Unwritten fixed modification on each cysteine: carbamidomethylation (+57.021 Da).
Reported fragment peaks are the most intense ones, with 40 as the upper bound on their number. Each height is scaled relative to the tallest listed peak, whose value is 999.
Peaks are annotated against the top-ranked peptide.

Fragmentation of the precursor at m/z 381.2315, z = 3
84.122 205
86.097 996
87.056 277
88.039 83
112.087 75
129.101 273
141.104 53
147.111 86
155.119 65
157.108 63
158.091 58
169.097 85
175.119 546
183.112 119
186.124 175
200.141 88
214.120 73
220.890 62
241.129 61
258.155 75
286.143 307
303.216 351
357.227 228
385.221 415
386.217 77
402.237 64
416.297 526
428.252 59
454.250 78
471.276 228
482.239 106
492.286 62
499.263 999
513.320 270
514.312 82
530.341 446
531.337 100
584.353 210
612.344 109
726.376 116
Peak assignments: 175.119 [y1], 303.216 [y2], 416.297 [y3], 530.341 [y4], 385.221 [b3], 499.263 [b4], 612.344 [b5], 726.376 [b6], 157.108 [y1-H2O], 158.091 [y1-NH3], 200.141 [y3-NH3++], 513.320 [y4-NH3], 482.239 [b4-NH3], 241.129 [b4-H2O++], 258.155 [a2], 357.227 [a3], 584.353 [a5], 186.124 [internal VN-CO], 214.120 [internal VN], 86.097 [Imm-L/I], 87.056 [Imm-N], 112.087 [Imm-R-NH3]
Leading candidate: REVNLNIKR
Reliability: high, 99%
Modifications: none
Molecular formula: C48H88N18O14
Theoretical neutral mass: 1140.6727 Da
Precursor mass error: -0.1 ppm
Matched intensity: 75%
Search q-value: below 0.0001
From protein: Small ribosomal subunit protein uS13 (rpsM, P66392)
Species: Streptococcus pneumoniae
Residues whose order the peaks leave open: R1-V3

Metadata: The biological source of the sample is Streptococcus pneumoniae TIGR4. The sample: strain: TIGR4; material: purified 70S ribosome; genotype: wild type; extract: in-gel trypsin digest, three gel slices. Digestion protease: trypsin. Run on Q Exactive HF.